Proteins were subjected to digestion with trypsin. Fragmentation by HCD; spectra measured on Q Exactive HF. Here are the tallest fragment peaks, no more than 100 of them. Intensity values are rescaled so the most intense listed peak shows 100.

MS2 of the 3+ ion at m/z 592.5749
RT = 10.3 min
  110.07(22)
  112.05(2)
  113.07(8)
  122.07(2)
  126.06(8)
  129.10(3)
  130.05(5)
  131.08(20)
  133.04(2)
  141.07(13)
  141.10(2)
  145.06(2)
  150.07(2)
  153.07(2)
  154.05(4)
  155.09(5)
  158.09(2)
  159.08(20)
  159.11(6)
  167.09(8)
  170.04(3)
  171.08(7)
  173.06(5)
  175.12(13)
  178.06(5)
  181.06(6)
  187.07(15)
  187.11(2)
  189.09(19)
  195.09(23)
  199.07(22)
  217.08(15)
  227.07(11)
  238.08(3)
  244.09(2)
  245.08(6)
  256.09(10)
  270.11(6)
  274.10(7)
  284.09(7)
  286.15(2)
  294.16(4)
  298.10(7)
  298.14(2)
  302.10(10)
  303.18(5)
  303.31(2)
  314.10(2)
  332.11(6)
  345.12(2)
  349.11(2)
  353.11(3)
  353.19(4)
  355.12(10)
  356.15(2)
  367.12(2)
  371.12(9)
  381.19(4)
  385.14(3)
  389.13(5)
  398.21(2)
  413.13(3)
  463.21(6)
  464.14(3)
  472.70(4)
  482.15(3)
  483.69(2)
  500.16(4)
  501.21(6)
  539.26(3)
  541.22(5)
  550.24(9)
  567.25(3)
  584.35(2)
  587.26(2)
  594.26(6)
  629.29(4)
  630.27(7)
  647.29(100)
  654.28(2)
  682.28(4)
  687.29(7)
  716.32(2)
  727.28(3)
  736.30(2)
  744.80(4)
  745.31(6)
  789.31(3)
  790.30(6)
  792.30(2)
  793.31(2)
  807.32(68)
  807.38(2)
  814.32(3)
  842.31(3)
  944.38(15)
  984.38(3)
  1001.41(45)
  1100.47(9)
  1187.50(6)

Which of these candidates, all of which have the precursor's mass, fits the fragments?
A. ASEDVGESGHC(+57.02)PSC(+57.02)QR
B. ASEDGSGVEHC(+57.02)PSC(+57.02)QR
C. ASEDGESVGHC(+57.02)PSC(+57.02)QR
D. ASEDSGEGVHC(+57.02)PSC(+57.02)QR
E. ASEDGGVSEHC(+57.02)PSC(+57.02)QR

The peptide is ASEDGESVGHC(+57.02)PSC(+57.02)QR (C).

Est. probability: 99%
Identified fragments: Imm-H (110.07) | a2 (131.08) | Imm-C(cam) (133.04) | b2-H2O (141.07) | internal DG-CO (145.06) | y1-NH3 (158.09) | b2 (159.08) | internal SV-CO (159.11) | internal GH-CO (167.09) | internal DG (173.06) | y1 (175.12) | internal GE (187.07) | internal SV (187.11) | internal SE-CO (189.09) | internal GH (195.09) | internal SE-H2O (199.07) | internal SE (217.08) | internal ED-H2O (227.07) | internal ED (245.08) | internal GES-H2O (256.09) | b3-H2O (270.11) | internal GES (274.10) | internal EDG-H2O (284.09) | y2-NH3 (286.15) | internal VGH (294.16) | internal HC(+57.02) (298.10) | internal EDG (302.10) | y2 (303.18) | internal SED-H2O (314.10) | internal SED (332.11) | internal C(+57.02)PS (345.12) | internal GHC(+57.02) (355.12) | internal SVGH (381.19) | b4-H2O (385.14) | internal SEDG (389.13) | y3 (463.21) | y7 2+ (472.70) | y8 2+ (501.21) | y4 (550.24) | y10 2+ (594.26) | y5-H2O (629.29) | y5-NH3 (630.27) | y5 (647.29) | y12 2+ (687.29) | y13 2+ (744.80) | y13 2+ iso1 (745.31) | y6-H2O (789.31) | y6-NH3 (790.30) | b15-H2O 2+ (792.30) | y6 (807.32) | b9-H2O (814.32) | y7 (944.38) | y8-NH3 (984.38) | y8 (1001.41) | y9 (1100.47) | y10 (1187.50)